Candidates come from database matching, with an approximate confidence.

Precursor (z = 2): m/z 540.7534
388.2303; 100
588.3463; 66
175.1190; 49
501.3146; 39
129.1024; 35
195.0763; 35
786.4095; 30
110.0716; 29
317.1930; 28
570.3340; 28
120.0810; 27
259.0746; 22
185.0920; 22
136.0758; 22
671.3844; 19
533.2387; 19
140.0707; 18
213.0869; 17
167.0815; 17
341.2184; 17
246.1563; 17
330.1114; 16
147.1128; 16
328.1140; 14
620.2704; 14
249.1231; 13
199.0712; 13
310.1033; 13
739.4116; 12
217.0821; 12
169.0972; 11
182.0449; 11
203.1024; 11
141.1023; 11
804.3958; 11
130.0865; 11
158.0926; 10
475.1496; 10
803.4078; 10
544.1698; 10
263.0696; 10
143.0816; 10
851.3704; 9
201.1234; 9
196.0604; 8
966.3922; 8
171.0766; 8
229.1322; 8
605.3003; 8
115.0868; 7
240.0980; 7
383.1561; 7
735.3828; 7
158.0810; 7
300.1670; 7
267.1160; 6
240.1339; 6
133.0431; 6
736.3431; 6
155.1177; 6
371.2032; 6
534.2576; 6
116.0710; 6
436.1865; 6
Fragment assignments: 175.1190 y1 +R, 246.1563 y2 +A, 317.1930 y3 +A, 388.2303 y4 +A, 501.3146 y5 +I, 588.3463 y6 +S, 735.3828 y7 +M[Oxidation], 158.0926 y1-NH3, 229.1322 y2-NH3, 300.1670 y3-NH3, 371.2032 y4-NH3, 570.3340 y6-H2O, 671.3844 y7-CH4SO, 786.4095 y8-CH4SO, 213.0869 b2-H2O, 328.1140 b3-H2O, 475.1496 b4-H2O, 203.1024 a2
Possible sequences:
1. ETDM[Oxidation]SIAAAR, probability 0.99
Formula: C42H73N13O18S | Calculated monoisotopic mass: 1079.4917 Da | Share of listed intensity explained: 44% | Observed mass: 1079.492 Da | Residues the ladder does not order: E1-D3

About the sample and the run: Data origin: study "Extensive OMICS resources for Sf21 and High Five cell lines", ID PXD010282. Organisms in this study: Spodoptera frugiperda and Trichoplusia ni. The peptides come from proteins digested with trypsin. Note that fragments of known charge are reported as if singly charged.